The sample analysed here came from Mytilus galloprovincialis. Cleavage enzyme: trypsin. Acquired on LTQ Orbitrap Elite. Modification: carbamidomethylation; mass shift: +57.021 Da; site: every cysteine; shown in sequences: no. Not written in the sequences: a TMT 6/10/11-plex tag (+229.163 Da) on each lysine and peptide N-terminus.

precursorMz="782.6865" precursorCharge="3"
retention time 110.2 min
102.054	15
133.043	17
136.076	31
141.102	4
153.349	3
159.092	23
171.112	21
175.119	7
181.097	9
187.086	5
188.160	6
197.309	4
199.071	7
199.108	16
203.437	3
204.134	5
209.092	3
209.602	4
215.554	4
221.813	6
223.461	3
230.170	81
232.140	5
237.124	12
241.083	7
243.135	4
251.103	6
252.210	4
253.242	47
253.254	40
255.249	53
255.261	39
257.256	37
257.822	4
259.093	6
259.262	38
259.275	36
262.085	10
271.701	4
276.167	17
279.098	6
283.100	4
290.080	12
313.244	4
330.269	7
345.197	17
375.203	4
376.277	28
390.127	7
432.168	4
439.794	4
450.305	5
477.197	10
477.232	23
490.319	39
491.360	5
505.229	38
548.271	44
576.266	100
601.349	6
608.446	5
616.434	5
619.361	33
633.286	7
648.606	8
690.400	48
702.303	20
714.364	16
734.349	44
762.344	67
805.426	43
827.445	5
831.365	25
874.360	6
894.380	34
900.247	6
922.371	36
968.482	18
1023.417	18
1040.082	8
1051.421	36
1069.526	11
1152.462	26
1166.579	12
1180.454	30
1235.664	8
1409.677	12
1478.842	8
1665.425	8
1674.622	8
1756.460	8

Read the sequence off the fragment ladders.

The precursor ion (m/z 782.6865, charge 3+) has a neutral mass of 2345.038 Da.

y series (read from the C-terminus; start 19.018, water plus a proton):
y1 376.277: +357.259 = K(+229.16)
y2 490.319: +114.042 = N
y3 619.361: +129.042 = E
y4 690.400: +71.039 = A
y5 805.426: +115.026 = D
y6 968.482: +163.056 = Y
y8 1166.579: +198.097 = a gap that could be P + T
Gap between the last y ion and the whole peptide (MH+): 1179.47 = a gap, not read here

The b ladder begins at 1.007 (a proton) and is read from the N-terminus:
b1 345.197: +344.190 = D with the terminal +229.16
b2 505.229: +160.032 = C(+57.02)
b3 576.266: +71.037 = A
b4 762.344: +186.078 = W
b5 922.371: +160.027 = C(+57.02)
b6 1051.421: +129.050 = E
b7 1180.454: +129.033 = E

So far the sequence reads DCAWCEE[gap 198.097]YDAENK, with masses in place of the unread parts.

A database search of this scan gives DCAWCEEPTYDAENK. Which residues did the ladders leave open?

198.097 = PT (calculated 198.100)
Whole peptide: calculated 2345.035 Da, measured 2345.038.

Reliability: confident
Explained peaks:
- 576.27: b3
- 230.17: tag ion
- 762.34: b4
- 690.40: y4
- 548.27: a3
- 734.35: a4
- 805.43: y5
- 490.32: y2
- 505.23: b2
- 1051.42: b6
- 922.37: b5
- 894.38: a5
- 619.36: y3
- 136.08: Imm-Y
- 1180.45: b7
- 376.28: y1
- 1152.46: a7
- 159.09: Imm-W
- 477.23: a2
- 171.11: int. PT-CO
- 1023.42: a6
- 968.48: y6
- 345.20: b1
- 133.04: Imm-C(cam)
- 199.11: int. PT
- 102.05: Imm-E
- 1166.58: y8
- 290.08: int. CE
- 477.20: int. PTYD
- 262.09: int. CE-CO
- 181.10: int. PT-H2O
- 241.08: int. EE-H2O
- 259.09: int. EE
- 601.35: y3-H2O
- 251.10: int. YD-CO
- 279.10: int. YD